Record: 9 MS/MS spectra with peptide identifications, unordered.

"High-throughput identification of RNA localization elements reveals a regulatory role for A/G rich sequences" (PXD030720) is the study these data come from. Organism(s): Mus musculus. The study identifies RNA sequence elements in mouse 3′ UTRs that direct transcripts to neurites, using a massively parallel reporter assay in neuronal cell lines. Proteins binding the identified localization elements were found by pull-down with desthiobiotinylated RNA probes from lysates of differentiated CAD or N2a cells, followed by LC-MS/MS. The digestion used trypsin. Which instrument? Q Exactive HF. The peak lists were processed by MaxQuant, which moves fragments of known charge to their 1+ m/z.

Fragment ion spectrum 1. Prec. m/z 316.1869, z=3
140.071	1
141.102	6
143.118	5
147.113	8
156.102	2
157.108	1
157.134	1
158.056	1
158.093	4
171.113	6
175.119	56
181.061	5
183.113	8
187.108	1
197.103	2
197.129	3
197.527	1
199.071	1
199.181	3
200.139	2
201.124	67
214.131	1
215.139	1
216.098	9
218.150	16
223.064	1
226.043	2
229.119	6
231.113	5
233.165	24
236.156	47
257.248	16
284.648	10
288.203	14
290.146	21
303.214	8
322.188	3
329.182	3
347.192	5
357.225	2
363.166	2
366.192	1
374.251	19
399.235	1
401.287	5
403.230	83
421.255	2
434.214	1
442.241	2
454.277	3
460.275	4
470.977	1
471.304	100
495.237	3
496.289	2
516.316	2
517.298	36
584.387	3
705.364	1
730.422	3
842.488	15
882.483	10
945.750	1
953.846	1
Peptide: SQFLPAKR - 99%
PTMs: none | Molecular formula: C43H71N13O11 | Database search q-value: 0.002 | From protein: THUMP domain-containing protein 1 (Thumpd1, Q99J36) | Position in protein: 20-27 | Precursor neutral mass: 945.539 Da
Peak labels:
y1-H2O 157.108
y1-NH3 158.093
y1 175.119
b2-NH3 199.071
b2 216.098
y4 2+ 236.156
y2 303.214
y3-NH3 357.225
b3 363.166
y3 374.251
y4-NH3 454.277
y4 471.304
y5 584.387
y7-NH3 842.488

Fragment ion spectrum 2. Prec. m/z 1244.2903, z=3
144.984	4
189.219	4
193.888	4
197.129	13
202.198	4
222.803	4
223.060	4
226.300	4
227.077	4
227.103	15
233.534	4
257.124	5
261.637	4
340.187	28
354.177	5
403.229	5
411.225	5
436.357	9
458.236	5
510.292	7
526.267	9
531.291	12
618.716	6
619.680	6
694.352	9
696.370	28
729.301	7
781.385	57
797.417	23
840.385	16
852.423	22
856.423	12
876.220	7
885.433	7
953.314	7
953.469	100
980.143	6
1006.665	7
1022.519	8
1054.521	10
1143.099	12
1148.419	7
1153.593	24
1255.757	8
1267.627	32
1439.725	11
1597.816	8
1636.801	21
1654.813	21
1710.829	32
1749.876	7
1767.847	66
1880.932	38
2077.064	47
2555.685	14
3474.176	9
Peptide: AVPEIWTPAGQQSSTTPVLGPSSTANSITASYQQQK - 90%
PTMs: none | Molecular formula: C162H256N44O57 | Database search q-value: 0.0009 | From protein: Elongator complex protein 1 (Elp1, Q7TT37) | Position in protein: 1270-1305 | Precursor neutral mass: 3729.849 Da
Peak labels:
internal VP 197.129
internal PE 227.103
internal QQ 257.124
internal PEI 340.187
internal PAGQ 354.177
y3 403.229
b5 510.292
internal PEIW 526.267
y4 531.291
y5 694.352
b6 696.370
y6 781.385
b7 797.417
y7 852.423
y8 953.469
b10 1022.519
y10 1153.593
y11 1267.627
y13 1439.725
b16-H2O 1636.801
b16 1654.813
y16 1710.829
y17 1767.847
y18 1880.932
y20 2077.064

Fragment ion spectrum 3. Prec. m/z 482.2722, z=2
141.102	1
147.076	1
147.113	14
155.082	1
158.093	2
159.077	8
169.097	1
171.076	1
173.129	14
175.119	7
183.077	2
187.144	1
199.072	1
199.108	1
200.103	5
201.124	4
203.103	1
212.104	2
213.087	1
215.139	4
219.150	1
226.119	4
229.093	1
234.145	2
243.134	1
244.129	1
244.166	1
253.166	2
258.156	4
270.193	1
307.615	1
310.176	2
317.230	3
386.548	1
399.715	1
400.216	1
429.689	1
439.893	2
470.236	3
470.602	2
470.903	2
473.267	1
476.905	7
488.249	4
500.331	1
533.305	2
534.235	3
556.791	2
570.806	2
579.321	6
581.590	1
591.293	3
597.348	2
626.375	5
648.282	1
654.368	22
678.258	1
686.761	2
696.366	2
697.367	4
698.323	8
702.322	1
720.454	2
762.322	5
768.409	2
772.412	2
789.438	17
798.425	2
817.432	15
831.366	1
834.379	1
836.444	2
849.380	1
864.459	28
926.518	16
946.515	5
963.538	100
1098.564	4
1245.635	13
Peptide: LRVNNGYK - 90%
PTMs: none | Molecular formula: C42H70N14O12 | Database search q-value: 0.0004 | From protein: Eukaryotic translation initiation factor 2A (Eif2a, Q8BJW6) | Position in protein: 381-388 | Precursor neutral mass: 962.530 Da
Peak labels:
y1 147.113
b2-NH3 253.166
b2 270.193
y2 310.176
b7-H2O 2+ 400.216
precursor-H2O 2+ 473.267
b5 597.348
a6 626.375
b6 654.368
a7 789.438
b7 817.432
precursor 963.538

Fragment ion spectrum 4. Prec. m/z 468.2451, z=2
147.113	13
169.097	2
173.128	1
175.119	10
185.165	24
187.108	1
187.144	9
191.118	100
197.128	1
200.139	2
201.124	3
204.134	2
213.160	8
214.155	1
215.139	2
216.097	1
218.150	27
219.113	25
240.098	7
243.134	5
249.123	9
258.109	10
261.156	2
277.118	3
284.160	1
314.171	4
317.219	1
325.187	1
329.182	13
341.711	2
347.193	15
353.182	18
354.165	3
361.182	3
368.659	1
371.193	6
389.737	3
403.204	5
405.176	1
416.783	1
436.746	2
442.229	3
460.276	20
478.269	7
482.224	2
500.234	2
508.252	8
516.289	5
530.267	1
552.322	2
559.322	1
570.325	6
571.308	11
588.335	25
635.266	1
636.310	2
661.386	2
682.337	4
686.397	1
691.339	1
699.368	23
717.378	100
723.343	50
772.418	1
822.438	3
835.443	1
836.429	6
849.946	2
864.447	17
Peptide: AFEQLEAK - 99%
PTMs: none | Molecular formula: C42H66N10O14 | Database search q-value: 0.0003 | From protein: Outer kinetochore KNL1 complex subunit ZWINT (Zwint, Q9CQU5) | Position in protein: 140-147 | Precursor neutral mass: 934.476 Da
Peak labels:
y1 147.113
a2 191.118
y2-H2O 200.139
y2-NH3 201.124
internal LE-CO 215.139
y2 218.150
b2 219.113
internal EQ-H2O 240.098
internal LE 243.134
internal FE-CO 249.123
internal EQ 258.109
internal FE 277.118
internal LEA 314.171
y3-H2O 329.182
y3 347.193
internal EQL-H2O 353.182
internal EQL 371.193
internal FEQ 405.176
internal QLEA 442.229
y4 460.276
internal EQLE 500.234
y5-H2O 570.325
y5-NH3 571.308
y5 588.335
y6-H2O 699.368
y6 717.378
y7 864.447

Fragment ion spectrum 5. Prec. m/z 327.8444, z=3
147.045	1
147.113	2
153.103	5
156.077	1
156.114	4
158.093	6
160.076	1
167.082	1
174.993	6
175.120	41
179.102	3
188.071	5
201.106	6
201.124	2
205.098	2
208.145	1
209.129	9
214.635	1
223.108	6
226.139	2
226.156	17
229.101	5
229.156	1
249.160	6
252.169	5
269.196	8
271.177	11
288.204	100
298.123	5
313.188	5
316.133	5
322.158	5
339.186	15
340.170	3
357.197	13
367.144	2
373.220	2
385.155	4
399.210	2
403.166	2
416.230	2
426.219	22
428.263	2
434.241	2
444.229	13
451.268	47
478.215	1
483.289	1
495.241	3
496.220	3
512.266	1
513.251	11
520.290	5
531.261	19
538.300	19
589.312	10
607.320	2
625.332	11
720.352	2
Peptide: KPMSSYLR - 99%
PTMs: none | Molecular formula: C43H72N12O12S | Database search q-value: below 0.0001 | From protein: Transcription factor A, mitochondrial (Tfam, P40630) | Position in protein: 51-58 | Precursor neutral mass: 980.511 Da
Peak labels:
y1-NH3 158.093
y1 175.120
b3 2+ 179.102
internal PM-CO 201.106
b2-H2O 208.145
b2-NH3 209.129
y3 2+ 226.139
b2 226.156
internal PM 229.101
y2-NH3 271.177
y2 288.204
internal PMS-H2O 298.123
internal PMS 316.133
b3-H2O 339.186
b3-NH3 340.170
b3 357.197
internal PMSS 403.166
b4-H2O 426.219
y3-NH3 434.241
b4 444.229
y3 451.268
b5-H2O 513.251
y4-H2O 520.290
b5 531.261
y4 538.300
y5-H2O 607.320
y5 625.332

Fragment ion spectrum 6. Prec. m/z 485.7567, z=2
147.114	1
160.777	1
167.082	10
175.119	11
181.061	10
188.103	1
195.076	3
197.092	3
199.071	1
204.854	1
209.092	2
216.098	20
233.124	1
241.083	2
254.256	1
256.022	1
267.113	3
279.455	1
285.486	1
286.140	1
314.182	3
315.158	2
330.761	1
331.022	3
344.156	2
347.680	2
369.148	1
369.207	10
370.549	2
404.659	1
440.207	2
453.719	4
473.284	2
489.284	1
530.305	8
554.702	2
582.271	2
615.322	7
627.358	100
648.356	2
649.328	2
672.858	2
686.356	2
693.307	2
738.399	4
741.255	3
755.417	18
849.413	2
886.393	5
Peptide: SQQPGGQLR - 99%
PTMs: none | Molecular formula: C39H67N15O14 | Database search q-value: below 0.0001 | From protein: WAS/WASL-interacting protein family member 3 (Wipf3, P0C7L0) | Position in protein: 401-409 | Precursor neutral mass: 969.499 Da
Peak labels:
y1 175.119
a2 188.103
b2-NH3 199.071
b2 216.098
y6 2+ 314.182
b3 344.156
y4 473.284
y5 530.305
y6 627.358
y7 755.417

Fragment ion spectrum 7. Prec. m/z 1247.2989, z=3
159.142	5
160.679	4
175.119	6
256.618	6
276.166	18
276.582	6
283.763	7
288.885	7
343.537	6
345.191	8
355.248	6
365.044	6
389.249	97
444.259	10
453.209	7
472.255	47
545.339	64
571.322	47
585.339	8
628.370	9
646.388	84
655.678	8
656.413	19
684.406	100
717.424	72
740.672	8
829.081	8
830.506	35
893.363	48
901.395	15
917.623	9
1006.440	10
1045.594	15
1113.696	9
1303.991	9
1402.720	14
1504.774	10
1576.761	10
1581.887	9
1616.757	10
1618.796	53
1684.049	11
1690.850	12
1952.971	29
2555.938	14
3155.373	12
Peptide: FGPAVVLPSNSFTSGDIVGLYDTNENSQLATGVLTR - 90%
PTMs: none | Molecular formula: C165H259N43O56 | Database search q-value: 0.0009 | From protein: DNA-binding protein SMUBP-2 (Ighmbp2, P40694) | Position in protein: 72-107 | Precursor neutral mass: 3738.875 Da
Peak labels:
y1 175.119
y2 276.166
y3 389.249
a5 444.259
b5 472.255
y5 545.339
b6 571.322
y6-H2O 628.370
y6 646.388
a7 656.413
b7 684.406
y7 717.424
y8 830.506
y10 1045.594
y13 1402.720
b16 1576.761
y15 1618.796

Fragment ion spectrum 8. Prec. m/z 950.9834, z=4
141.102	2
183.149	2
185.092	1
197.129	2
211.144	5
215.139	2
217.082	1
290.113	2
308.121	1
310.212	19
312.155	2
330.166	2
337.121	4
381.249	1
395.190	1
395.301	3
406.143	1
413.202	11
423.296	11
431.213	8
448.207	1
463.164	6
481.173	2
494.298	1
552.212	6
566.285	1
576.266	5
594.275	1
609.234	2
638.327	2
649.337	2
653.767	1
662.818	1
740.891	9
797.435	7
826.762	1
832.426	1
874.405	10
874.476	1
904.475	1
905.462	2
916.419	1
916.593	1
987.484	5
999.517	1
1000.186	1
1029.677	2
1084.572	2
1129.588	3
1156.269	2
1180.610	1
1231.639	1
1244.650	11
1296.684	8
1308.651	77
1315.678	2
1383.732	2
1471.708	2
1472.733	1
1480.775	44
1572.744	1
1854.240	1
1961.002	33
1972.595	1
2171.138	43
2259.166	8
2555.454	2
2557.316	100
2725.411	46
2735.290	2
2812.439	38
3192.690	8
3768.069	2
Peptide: (ac)-MYSGAGPVLASPAPTTSPIPGYAFKPPPRPDFGTTGR - 90%
PTMs: acetylation on the N-terminus | Molecular formula: C174H262N44O50S | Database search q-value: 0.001 | From protein: Protein argonaute-2 (Ago2, Q8CJG0) | Position in protein: 1-37 | Precursor neutral mass: 3799.904 Da
Peak labels:
internal PI-CO 183.149
internal SP 185.092
internal PV 197.129
internal PI 211.144
internal YSG-H2O 290.113
internal YSG 308.121
internal PVL 310.212
b2 337.121
internal PVLA 381.249
b3-H2O 406.143
b4-H2O 463.164
b4 481.173
b5 552.212
b6 609.234
y6 638.327
y12 2+ 649.337
y29 3+ 999.517
y21 2+ 1129.588
y18 1961.002
y20 2171.138
y24 2557.316
y26 2725.411
y27 2812.439
y31 3192.690

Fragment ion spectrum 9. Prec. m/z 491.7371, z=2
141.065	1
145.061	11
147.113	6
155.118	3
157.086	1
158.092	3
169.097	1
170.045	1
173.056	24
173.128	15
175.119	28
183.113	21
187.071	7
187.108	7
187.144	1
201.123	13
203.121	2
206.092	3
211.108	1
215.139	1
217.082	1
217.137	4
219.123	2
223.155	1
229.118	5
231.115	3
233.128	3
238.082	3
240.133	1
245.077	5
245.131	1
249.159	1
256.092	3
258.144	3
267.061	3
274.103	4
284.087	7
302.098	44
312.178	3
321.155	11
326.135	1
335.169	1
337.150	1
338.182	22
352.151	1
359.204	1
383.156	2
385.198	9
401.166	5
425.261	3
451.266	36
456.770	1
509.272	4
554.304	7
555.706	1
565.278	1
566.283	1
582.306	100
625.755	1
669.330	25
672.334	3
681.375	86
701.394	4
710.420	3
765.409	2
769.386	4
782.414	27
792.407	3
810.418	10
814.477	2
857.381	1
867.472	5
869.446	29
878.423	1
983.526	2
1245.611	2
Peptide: DGEVMLYR - 99%
PTMs: none | Molecular formula: C42H67N11O14S | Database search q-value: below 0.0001 | From protein: tRNA (34-2'-O)-methyltransferase regulator WDR6 (Wdr6, Q99ME2) | Position in protein: 676-683 | Precursor neutral mass: 981.460 Da
Peak labels:
a2 145.061
y1-NH3 158.092
b2 173.056
y1 175.119
internal GE 187.071
internal EV-CO 201.123
internal VM-CO 203.121
internal EV-H2O 211.108
internal ML-CO 217.137
internal EV 229.118
internal VM 231.115
internal ML 245.131
a3 274.103
b3-H2O 284.087
b3 302.098
y2-NH3 321.155
y2 338.182
b4-H2O 383.156
b4 401.166
y3 451.266
y4-NH3 565.278
y4 582.306
y5 681.375
y6-H2O 792.407
y6 810.418